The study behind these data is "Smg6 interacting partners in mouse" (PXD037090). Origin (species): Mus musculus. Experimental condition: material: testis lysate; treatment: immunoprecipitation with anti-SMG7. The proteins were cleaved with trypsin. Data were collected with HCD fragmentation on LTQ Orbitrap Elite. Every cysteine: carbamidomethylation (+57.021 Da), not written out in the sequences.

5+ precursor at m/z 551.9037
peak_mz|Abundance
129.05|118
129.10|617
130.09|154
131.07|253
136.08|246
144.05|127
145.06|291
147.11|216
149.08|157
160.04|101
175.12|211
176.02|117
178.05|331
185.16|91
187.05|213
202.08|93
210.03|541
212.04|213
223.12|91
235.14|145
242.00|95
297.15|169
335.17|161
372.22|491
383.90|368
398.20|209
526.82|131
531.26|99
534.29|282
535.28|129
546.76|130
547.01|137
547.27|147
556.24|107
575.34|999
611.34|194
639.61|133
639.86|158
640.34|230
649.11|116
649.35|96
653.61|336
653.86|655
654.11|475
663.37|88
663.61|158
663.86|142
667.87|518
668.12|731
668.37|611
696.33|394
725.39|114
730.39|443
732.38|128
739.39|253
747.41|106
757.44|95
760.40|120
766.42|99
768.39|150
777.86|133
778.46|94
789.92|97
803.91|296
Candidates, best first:
* SGGLEESRPRPLPTEPAVRPKEPGAK	90%
Mods: none | Molecular formula: C119H199N37O38 | Cleavages seen: 8 of 25 | Source protein: Zinc finger SWIM domain-containing protein 8 (Zswim8, Q3UHH1) | Residues: 521-546 | Protein's organism: Mus musculus | Observed mass: 2754.482 Da | Residues the ladder does not order: S1-G2, L4-L12, P13-T14, A17-E22, P23-A25
Peaks accounted for: 575.34 y11^2, 129.10 y1-H2O, 372.22 y4, 730.39 b14-H2O^2, 383.90 y11^3, 803.91 b15^2, 145.06 b2, 739.39 b14^2, 640.34 b12^2, 147.11 y1, 297.15 b4-H2O, 639.86 y12^2, 130.09 y1-NH3, 526.82 y10^2, 202.08 b3